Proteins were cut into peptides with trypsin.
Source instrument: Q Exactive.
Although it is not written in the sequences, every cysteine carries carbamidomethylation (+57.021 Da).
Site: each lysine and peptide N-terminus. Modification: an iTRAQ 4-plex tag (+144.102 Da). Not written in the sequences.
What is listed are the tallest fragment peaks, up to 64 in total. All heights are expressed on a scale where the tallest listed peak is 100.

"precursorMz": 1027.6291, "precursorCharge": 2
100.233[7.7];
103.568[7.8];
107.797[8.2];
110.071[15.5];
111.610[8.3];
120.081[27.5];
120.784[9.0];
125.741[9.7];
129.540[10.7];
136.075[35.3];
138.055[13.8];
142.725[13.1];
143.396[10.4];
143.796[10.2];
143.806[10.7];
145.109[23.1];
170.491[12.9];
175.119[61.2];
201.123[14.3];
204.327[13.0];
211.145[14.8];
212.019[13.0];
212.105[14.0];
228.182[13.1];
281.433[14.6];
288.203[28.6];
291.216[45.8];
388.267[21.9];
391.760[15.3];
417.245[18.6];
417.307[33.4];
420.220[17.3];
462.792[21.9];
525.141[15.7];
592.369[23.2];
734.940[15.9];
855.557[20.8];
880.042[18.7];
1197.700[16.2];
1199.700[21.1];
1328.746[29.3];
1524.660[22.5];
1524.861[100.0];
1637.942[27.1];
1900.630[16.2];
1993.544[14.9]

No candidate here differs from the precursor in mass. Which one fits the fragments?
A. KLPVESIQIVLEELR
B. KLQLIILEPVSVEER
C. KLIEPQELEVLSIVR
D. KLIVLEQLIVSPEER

Answer: A

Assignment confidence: 99%
Assignments:
y13	1524.861
y1	175.119
b1	417.307
y11	1328.746
y2	288.203
y14	1637.942
b8 2+	592.369
intact tag	145.109
y10	1199.700
b5	855.557
y3	417.245